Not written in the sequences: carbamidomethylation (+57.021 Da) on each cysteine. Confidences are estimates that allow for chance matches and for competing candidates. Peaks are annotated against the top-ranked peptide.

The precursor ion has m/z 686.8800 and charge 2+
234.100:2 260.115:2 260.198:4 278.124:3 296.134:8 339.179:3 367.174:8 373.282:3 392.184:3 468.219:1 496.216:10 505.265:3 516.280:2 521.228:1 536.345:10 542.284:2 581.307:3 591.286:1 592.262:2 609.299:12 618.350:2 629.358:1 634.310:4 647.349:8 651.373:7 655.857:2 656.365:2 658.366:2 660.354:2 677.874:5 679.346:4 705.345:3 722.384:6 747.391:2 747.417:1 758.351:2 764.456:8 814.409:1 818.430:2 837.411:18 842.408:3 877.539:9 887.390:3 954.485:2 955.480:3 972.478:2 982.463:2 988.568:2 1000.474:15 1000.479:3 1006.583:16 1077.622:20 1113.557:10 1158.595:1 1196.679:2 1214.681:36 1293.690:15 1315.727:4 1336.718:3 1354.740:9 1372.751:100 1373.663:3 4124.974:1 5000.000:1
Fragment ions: 260.198 = y2 +LK, 373.282 = y3 +L, 536.345 = y4 +Y, 651.373 = y5 +D, 764.456 = y6 +I, 877.539 = y7 +I, 1006.583 = y8 +E, 1077.622 = y9 +A, 1214.681 = y10 +H, 1315.727 = y11 +T, 658.366 = y11++, 296.134 = b3 +GTH, 367.174 = b4 +A, 496.216 = b5 +E, 609.299 = b6 +I, 722.384 = b7 +I, 837.411 = b8 +D, 1000.474 = b9 +Y, 1113.557 = b10 +L, 988.568 = y8-H2O, 1196.679 = y10-H2O, 278.124 = b3-H2O, 591.286 = b6-H2O, 982.463 = b9-H2O, 339.179 = a4, 468.219 = a5, 581.307 = a6, 972.478 = a9, 677.874 = precursor-H2O++, 1372.751 = precursor, 392.184 = int. IDY, 505.265 = int. IIDY
Shortlist:
1) GTHAEIIDYLLK	very strong, 99%
Formula: C63H101N15O19 | Precursor mass error: +4.1 ppm | Bond coverage: 10 of 11 | Measured neutral mass: 1371.745 Da | Order taken from the database: L11-K12

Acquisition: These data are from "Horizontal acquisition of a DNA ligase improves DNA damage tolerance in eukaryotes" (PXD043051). Species sampled: Adineta vaga. Sample conditions: material: whole animal soluble protein extract. The peptides result from digestion with trypsin. Instrument | timsTOF Pro.